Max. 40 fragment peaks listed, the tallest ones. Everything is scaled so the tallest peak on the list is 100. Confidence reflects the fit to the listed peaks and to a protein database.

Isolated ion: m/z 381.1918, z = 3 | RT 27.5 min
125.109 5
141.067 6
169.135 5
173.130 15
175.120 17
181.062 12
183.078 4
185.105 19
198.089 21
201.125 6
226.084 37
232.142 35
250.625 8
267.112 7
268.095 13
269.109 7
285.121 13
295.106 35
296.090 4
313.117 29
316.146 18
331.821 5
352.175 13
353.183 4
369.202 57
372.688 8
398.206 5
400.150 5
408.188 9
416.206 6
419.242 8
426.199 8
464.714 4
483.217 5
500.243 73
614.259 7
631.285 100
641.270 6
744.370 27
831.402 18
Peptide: LT(-18.01)NSLMMHGR
Assignment confidence: 85%
Mods: dehydration on T2 | Molecular formula: C47H80N16O13S2 | Mass error: +0.3 ppm | Observed mass: 1140.554 Da
Fragment annotation: 169.135 (a2), 173.130 (internal SL-28), 175.120 (y1), 185.105 (y3(2+)), 198.089 (internal T(-18.01)N), 201.125 (internal SL), 232.142 (y2), 250.625 (y4(2+)), 267.112 (internal T(-18.01)NS-18), 269.109 (internal MH), 285.121 (internal T(-18.01)NS), 316.146 (y5(2+)), 352.175 (y3-17), 369.202 (y3), 372.688 (y6(2+)), 398.206 (b4), 400.150 (internal MMH), 416.206 (y7(2+)), 464.714 (y8-17(2+)), 483.217 (y4-17), 500.243 (y4), 614.259 (y5-17), 631.285 (y5), 744.370 (y6), 831.402 (y7)

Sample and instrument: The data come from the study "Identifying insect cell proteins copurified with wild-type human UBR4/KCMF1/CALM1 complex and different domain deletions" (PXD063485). The sample comes from Trichoplusia ni. Sample conditions: strain: High Five cells; material: purified recombinant human UBR4/KCMF1/CALM1 complex with copurified insect proteins; extract: HisTrap affinity and size-exclusion purification. Digestion was done with trypsin. Mass spectrometer Orbitrap Exploris 480, fragmentation HCD.